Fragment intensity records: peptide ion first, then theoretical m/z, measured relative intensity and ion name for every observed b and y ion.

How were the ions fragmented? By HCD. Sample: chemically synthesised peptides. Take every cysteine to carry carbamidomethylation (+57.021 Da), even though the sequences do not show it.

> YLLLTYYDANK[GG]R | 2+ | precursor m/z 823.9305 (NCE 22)
175.119 5 y1
277.155 38 b2
390.239 60 b3
417.257 3 y2
503.323 23 b4
522.249 2 y7 2+
531.300 9 y3
572.773 6 y8 2+
602.337 15 y4
604.370 21 b5
629.315 20 y9 2+
685.857 55 y10 2+
717.364 30 y5
742.399 5 y11 2+
767.434 15 b6
880.427 69 y6
930.497 6 b7
1043.490 71 y7
1045.524 5 b8
1116.561 3 b9
1144.538 100 y8
1230.604 2 b10
1257.622 35 y9
1370.706 11 y10
1472.742 4 b11

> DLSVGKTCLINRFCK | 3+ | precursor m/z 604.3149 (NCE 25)
147.113 6 y1
229.118 23 b2
307.143 2 y2
316.150 13 b3
415.219 1 b4
431.210 1 b8 2+
606.305 8 y9 2+
670.352 6 y10 2+
698.863 55 y11 2+
724.356 6 y5
748.397 27 y12 2+
752.901 1 b13 2+
791.913 100 y13 2+
832.916 4 b14 2+
837.440 3 y6
861.413 2 b8
950.524 1 y7
974.498 2 b9

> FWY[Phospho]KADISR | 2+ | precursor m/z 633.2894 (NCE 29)
175.119 9 y1
262.151 14 y2
334.155 35 b2
375.235 37 y3
466.716 44 y7 2+
490.262 18 y4
559.755 80 y8 2+
561.299 42 y5
577.185 24 b3
689.394 46 y6
705.280 6 b4
776.317 7 b5
891.344 17 b6
932.424 100 y7
1004.428 4 b7
1091.460 1 b8
1118.503 7 y8

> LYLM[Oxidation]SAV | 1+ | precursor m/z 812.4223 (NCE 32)
118.086 2 y1
189.123 2 y2
276.155 3 y3
277.155 100 b2
390.239 54 b3
423.191 24 y4
536.275 12 y5
537.274 16 b4
624.306 3 b5
695.343 7 b6

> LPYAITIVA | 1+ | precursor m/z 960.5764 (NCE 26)
189.123 2 y2
211.144 6 b2
374.207 10 b3
445.245 100 b4
558.329 52 b5
659.376 71 b6
772.460 43 b7
847.492 7 y8
871.529 30 b8

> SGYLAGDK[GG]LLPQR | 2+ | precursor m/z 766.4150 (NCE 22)
175.119 6 y1
308.124 14 b3
400.230 100 y3
421.208 11 b4
492.245 15 b5
513.314 22 y4
556.315 8 y9 2+
612.857 12 y10 2+
626.398 5 y5
664.294 3 b7
694.388 8 y11 2+
868.536 5 y6
906.432 6 b8
983.563 5 y7
1019.516 14 b9
1040.585 40 y8
1111.622 25 y9
1132.600 67 b10
1224.706 5 y10
1357.711 3 b12